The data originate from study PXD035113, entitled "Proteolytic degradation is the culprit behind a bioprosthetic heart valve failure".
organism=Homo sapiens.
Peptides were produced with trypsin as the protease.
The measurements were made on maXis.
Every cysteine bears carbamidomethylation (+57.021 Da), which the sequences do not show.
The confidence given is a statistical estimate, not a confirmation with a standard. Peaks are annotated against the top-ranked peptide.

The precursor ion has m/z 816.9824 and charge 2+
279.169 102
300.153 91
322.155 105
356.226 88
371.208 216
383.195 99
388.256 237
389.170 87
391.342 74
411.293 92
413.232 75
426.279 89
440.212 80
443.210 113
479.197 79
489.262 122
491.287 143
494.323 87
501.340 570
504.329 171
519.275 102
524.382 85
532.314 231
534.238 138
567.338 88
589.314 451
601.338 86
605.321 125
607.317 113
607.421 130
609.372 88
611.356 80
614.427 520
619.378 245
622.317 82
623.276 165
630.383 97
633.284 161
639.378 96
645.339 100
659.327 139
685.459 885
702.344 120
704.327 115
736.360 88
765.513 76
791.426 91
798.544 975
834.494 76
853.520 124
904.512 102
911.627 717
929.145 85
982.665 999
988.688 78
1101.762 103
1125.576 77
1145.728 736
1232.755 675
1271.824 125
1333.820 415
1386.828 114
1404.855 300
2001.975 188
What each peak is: 388.256 -> y3 +QLK; 501.340 -> y4 +L; 614.427 -> y5 +L; 685.459 -> y6 +A; 798.544 -> y7 +L; 911.627 -> y8 +L; 982.665 -> y9 +A; 1145.728 -> y10 +Y; 1232.755 -> y11 +S; 1333.820 -> y12 +T; 1404.855 -> y13 +A; 300.153 -> b3 +VEA; 1386.828 -> y13-18; 383.195 -> b4-18; 633.284 -> b6-18; 704.327 -> b7-18; 411.293 -> internal-LLAL
Assignment: VEATSYALLALLQLK (0.99)
Modifications: none
Elemental formula: C76H129N17O22
Precursor error: +0.3 ppm
Bond coverage: 11 of 14
Source protein: Complement C3 (C3, P01024)
Taxon: Homo sapiens